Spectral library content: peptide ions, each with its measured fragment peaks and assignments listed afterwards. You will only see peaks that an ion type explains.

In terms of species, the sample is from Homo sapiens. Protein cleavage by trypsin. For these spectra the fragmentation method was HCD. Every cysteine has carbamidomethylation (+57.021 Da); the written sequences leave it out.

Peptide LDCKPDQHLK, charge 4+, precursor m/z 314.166
110.072 24 imm H
129.103 100 y1-H2O
130.087 32 y1-NH3
133.045 7 imm C(cam)
147.114 39 y1
201.125 8 a2
254.648 15 y4-NH3++
260.199 10 y2
342.514 11 y8+++
342.848 13 y8+++ isotope
360.201 31 y6-H2O++
369.205 23 y6++
397.258 7 y3
433.251 11 y7++
433.751 11 y7++ isotope
640.348 7 y5
737.397 11 y6
Match probability: 0.99